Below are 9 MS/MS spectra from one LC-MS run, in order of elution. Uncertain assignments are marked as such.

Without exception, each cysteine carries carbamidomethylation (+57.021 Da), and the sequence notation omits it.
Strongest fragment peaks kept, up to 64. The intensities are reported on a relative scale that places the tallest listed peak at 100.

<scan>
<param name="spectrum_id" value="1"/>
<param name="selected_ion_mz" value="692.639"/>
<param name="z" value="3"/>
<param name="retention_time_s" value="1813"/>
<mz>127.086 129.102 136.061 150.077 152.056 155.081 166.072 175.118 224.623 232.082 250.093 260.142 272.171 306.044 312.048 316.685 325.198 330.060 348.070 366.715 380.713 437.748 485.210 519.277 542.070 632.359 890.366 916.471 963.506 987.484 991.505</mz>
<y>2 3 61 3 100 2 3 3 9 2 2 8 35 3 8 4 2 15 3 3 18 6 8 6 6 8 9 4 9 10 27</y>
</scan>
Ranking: {"RGPHALQSSGPPST[+79.9663]PSS[+79.9663]PR": "45%", "RGPHALQSSGPPS[+79.9663]TPSS[+79.9663]PR": "25%", "RGPHALQSSGPPSTPS[+79.9663]S[+79.9663]PR": "15%"}
Positional isomers that this scan does not fully resolve.
Protein's organism: Homo sapiens
Peaks accounted for for the first candidate: 272.17 is y2; 991.51 is b10; 380.71 is b7^2; 224.62 is b4^2; 890.37 is y8-H3PO4; 963.51 is a10; 260.14 is b5^2; 632.36 is b6; 519.28 is b5; 916.47 is b9-H2O; 316.69 is b6^2; 175.12 is y1

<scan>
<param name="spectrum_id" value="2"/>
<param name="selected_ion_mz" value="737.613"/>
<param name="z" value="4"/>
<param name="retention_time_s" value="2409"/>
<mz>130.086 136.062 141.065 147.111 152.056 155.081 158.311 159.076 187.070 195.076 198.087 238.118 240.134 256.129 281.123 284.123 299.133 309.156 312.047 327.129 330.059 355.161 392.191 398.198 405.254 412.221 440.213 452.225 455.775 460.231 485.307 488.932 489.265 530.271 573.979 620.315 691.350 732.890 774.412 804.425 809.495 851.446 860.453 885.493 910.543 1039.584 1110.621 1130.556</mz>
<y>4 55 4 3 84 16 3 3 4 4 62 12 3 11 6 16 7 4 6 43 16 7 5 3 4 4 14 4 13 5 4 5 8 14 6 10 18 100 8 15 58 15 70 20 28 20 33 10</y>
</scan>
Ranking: {"S[+79.9663]AGELPAAHTAAAPGTPGEAAETPARPGLAK": "90%"}
Explained intensity: 67% | Protein's organism: Homo sapiens
Peaks accounted for: 732.89 is y15^2; 860.45 is y18^2; 198.09 is b3-H3PO4; 809.50 is y8; 327.13 is b4-H3PO4; 1110.62 is y11; 910.54 is y9; 1039.58 is y10; 284.12 is int. PGE; 155.08 is int. PG; 851.45 is y18-H2O^2; 440.21 is b5-H3PO4; 455.78 is y9^2; 238.12 is int. PGT-H2O; 256.13 is int. PGT; 1130.56 is b13-H3PO4; 774.41 is y16-H2O^2; 489.27 is y15^3 iso1; 355.16 is int. PGEA; 488.93 is y15^3; 141.07 is b2-H3PO4; 485.31 is y5; 130.09 is y1-NH3; 405.25 is y8^2; 187.07 is int. GE; 147.11 is y1; 240.13 is int. PAA; 159.08 is int. GT

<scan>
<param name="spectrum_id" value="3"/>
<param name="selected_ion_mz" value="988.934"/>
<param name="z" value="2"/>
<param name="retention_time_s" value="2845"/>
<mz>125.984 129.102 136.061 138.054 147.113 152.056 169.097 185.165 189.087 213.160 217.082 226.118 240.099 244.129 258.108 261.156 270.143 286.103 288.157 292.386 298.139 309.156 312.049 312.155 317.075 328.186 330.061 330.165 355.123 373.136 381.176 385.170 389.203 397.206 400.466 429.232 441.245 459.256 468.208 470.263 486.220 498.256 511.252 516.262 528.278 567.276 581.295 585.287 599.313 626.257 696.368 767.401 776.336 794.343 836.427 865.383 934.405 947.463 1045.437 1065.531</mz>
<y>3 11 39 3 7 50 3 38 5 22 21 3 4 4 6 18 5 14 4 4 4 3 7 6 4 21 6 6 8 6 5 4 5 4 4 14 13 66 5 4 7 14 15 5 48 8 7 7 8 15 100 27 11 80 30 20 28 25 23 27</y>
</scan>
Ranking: {"VLDTSS[+79.9663]LTQSAPAS[+79.9663]PTNK": "45%", "VLDTSSLT[+79.9663]QSAPAS[+79.9663]PTNK": "30%", "VLDTSSLTQS[+79.9663]APAS[+79.9663]PTNK": "15%", "VLDTS[+79.9663]SLTQSAPAS[+79.9663]PTNK": "5%"}
Positional isomers that this scan does not fully resolve.
Protein's organism: Homo sapiens
Peaks accounted for for the first candidate: 696.37 is y7-H3PO4; 794.34 is y7; 459.26 is y4; 528.28 is y5-H3PO4; 185.17 is a2; 934.41 is y9-H2O; 767.40 is y8-H3PO4; 213.16 is b2; 328.19 is b3; 217.08 is int. DT; 865.38 is y8; 261.16 is y2; 626.26 is y5; 498.26 is b5-H2O; 429.23 is b4; 441.25 is y4-H2O; 129.10 is y1-H2O; 776.34 is y7-H2O; 599.31 is y6-H3PO4; 585.29 is b6-H3PO4; 147.11 is y1; 312.16 is int. LDT-H2O; 330.17 is int. LDT; 189.09 is int. TS; 516.26 is b5; 244.13 is y2-NH3; 169.10 is int. AP

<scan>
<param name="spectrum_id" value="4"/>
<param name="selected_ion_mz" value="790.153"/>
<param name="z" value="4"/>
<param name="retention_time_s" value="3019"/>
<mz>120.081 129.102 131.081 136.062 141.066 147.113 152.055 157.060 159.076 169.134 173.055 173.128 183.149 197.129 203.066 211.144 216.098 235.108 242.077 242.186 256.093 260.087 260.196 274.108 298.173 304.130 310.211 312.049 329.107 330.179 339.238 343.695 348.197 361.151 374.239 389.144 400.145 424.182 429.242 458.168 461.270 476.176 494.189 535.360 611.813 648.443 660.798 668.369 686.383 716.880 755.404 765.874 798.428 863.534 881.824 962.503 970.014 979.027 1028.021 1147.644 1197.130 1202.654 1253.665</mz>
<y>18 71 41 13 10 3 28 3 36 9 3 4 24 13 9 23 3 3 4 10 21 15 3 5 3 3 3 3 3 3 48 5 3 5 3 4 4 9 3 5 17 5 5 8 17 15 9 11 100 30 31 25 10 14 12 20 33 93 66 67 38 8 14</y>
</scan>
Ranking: {"ASDGSFSLPLKPVISQPIHDSKS[+79.9663]PGASNLK": "85%"}
Explained intensity: 78% | Protein's organism: Homo sapiens
Peaks accounted for: 686.38 is y7; 979.03 is b19-H2O^2; 129.10 is y1-H2O; 1028.02 is y19^2; 339.24 is int. PLK; 131.08 is a2; 1197.13 is y22^2; 159.08 is b2; 755.40 is y8-H3PO4; 716.88 is y14-H3PO4^2; 765.87 is y14^2; 183.15 is int. LP-CO; 211.14 is int. LP; 256.09 is b3-H2O; 120.08 is immonium F; 611.81 is y12-H3PO4^2; 461.27 is y4; 648.44 is int. PLKPVI; 260.09 is int. SDG; 1253.67 is y23^2; 197.13 is int. PV; 668.37 is y7-H2O; 141.07 is b2-H2O; 798.43 is y22^3; 242.19 is y2-H2O; 169.13 is int. PV-CO; 660.80 is y12^2; 203.07 is int. SD; 535.36 is int. PLKPV; 274.11 is b3; 343.70 is y7^2; 400.15 is b5-H2O; 242.08 is int. SDG-H2O; 260.20 is y2; 310.21 is int. PVI; 374.24 is y3; 173.06 is int. DG; 235.11 is int. SF; 216.10 is int. SQ; 298.17 is int. SLP; 147.11 is y1

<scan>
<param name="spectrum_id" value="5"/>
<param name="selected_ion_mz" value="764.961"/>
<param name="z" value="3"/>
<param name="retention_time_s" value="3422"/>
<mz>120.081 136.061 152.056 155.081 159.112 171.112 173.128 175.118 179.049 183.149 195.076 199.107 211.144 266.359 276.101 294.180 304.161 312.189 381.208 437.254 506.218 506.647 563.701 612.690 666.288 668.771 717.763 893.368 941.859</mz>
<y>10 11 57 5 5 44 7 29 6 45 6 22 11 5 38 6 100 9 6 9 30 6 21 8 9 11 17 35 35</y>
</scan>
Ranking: {"TPLSFTNPLHS[+79.9663]DDS[+79.9663]DSDER": "85%"}
Explained intensity: 56% | Protein's organism: Homo sapiens
Peaks accounted for: 304.16 is y2; 183.15 is int. PL-CO; 171.11 is a2; 506.22 is y4; 175.12 is y1; 199.11 is b2; 717.76 is y12-H3PO4^2; 211.14 is int. PL; 120.08 is immonium F; 312.19 is b3; 612.69 is y10-H3PO4^2; 294.18 is b3-H2O; 381.21 is b4-H2O

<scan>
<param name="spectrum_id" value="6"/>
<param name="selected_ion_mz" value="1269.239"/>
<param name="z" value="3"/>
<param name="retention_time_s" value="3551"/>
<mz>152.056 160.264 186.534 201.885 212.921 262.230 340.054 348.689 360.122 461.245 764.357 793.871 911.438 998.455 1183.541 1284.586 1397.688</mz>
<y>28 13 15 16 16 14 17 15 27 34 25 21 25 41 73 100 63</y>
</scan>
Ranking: {"STST[+79.9663]PNVHM[+15.9949]VSTTAPMDSNLIQLTGQSFSTDAAGSR": "20%", "STS[+79.9663]TPNVHM[+15.9949]VSTTAPMDSNLIQLTGQSFSTDAAGSR": "5%", "STSTPNVHM[+15.9949]VS[+79.9663]TTAPMDSNLIQLTGQSFSTDAAGSR": "5%", "S[+79.9663]TSTPNVHM[+15.9949]VSTTAPMDSNLIQLTGQSFSTDAAGSR": "5%"}
Positional isomers that this scan does not fully resolve.
Peaks accounted for for the first candidate: 1284.59 is y13; 1183.54 is y12; 1397.69 is y14; 998.46 is y10; 461.25 is y5; 911.44 is y9; 764.36 is y8

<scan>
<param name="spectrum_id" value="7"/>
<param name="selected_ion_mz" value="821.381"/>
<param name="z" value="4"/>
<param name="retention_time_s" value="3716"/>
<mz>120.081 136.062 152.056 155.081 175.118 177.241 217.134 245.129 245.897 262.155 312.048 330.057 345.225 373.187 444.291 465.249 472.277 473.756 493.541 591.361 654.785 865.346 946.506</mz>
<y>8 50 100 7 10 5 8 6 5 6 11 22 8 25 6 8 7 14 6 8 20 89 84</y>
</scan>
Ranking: {"RSDS[+79.9663]PEIPFQAAAGPSDGLDASSPGNSFVGLR": "50%", "RS[+79.9663]DSPEIPFQAAAGPSDGLDASSPGNSFVGLR": "10%"}
Positional isomers that this scan does not fully resolve.
Peaks accounted for for the first candidate: 865.35 is b7; 946.51 is y9; 373.19 is int. PFQ; 654.79 is b11^2; 473.76 is y9^2; 175.12 is y1; 217.13 is int. PF-CO; 465.25 is y9-NH3^2; 120.08 is immonium F; 591.36 is y5; 345.23 is y3; 155.08 is int. GP; 245.13 is int. PF; 444.29 is y4

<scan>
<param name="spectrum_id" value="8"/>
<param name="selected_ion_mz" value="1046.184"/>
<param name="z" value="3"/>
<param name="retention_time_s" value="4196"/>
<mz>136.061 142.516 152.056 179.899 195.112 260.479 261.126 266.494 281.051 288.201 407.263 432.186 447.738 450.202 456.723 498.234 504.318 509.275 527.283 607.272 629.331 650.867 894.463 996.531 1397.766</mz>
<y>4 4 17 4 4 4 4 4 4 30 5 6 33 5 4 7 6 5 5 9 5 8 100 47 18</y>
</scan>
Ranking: {"ASGSFAPISQTPPSFS[+79.9663]PPPPLVPPAPEDLR": "45%", "ASGSFAPISQTPPS[+79.9663]FSPPPPLVPPAPEDLR": "10%"}
Positional isomers that this scan does not fully resolve.
Peaks accounted for for the first candidate: 894.46 is y8; 996.53 is y19-H3PO4^2; 447.74 is y8^2; 288.20 is y2; 1397.77 is y13; 607.27 is int. PPAPED; 650.87 is y12^2; 504.32 is int. PPPLV; 432.19 is b5-H2O; 527.28 is int. PISQT; 629.33 is y5; 407.26 is int. PPLV; 450.20 is b5; 195.11 is int. PP

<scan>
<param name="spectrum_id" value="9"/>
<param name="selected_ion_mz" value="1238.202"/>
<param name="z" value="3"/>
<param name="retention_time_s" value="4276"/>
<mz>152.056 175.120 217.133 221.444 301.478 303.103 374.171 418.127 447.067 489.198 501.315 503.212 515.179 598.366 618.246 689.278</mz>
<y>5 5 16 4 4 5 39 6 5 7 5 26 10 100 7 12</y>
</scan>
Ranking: {"[+42.0106]-MEDPFEEADQPTTEPGMVLDSVEAGDTT[+79.9663]PPTKR": "35%", "[+42.0106]-MEDPFEEADQPTTEPGMVLDS[+79.9663]VEAGDTTPPTKR": "10%", "[+42.0106]-MEDPFEEADQPTTEPGMVLDSVEAGDT[+79.9663]TPPTKR": "10%"}
Positional isomers that this scan does not fully resolve.
Peaks accounted for for the first candidate: 598.37 is y5; 374.17 is int. PFE; 503.21 is int. PFEE; 689.28 is int. PFEEAD; 515.18 is b4; 489.20 is int. EDPF; 418.13 is b3; 175.12 is y1; 501.32 is y4; 303.10 is b2

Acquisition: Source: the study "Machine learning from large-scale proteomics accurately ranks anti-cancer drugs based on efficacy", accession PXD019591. Species: Homo sapiens. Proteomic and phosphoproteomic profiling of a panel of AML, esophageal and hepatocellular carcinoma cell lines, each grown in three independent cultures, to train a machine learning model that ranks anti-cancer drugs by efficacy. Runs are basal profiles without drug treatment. Recorded for this sample: material: cancer cell line. The digesting enzyme was trypsin. The data come from Q Exactive Plus.